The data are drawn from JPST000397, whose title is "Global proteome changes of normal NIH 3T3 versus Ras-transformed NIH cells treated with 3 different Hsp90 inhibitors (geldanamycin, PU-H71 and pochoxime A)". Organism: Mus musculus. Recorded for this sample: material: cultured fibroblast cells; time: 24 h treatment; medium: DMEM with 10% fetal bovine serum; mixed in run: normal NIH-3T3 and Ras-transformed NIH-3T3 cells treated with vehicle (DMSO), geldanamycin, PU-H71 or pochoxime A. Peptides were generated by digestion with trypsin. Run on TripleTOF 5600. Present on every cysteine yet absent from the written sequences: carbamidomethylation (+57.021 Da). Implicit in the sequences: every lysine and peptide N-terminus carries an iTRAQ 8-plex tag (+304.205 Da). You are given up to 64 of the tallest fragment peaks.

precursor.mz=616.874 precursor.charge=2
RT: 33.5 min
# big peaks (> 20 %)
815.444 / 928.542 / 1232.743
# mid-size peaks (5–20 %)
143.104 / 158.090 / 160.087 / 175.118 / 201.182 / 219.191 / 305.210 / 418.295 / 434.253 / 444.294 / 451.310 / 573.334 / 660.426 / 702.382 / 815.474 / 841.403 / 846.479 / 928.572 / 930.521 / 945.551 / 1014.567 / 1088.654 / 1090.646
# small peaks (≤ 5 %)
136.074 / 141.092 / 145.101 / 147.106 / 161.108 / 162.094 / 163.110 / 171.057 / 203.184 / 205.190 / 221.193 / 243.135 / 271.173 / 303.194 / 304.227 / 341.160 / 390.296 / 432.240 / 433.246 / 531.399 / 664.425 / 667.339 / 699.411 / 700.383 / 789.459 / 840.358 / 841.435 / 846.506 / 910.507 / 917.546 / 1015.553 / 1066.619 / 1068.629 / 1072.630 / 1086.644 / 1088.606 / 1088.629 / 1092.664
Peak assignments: {"158.090": "y1-NH3", "175.118": "y1", "271.173": "y2-NH3", "305.210": "cleaved tag", "390.296": "a1", "418.295": "b1", "444.294": "y4", "573.334": "y5", "660.426": "b3", "702.382": "y6", "789.459": "b4", "815.474": "y7", "846.479": "b5", "945.551": "b6", "1232.743": "parent"}
Plausible peptides:
1. LLEEGVLR, 0.99
Chemical formula: C48[13C]7H97N14[15N]O16
Explained intensity: 46%
Backbone bonds with an ion: 7 of 7
Organism: Mus musculus
Neutral mass: 1231.733 Da
Order not fixed by the main ion series: none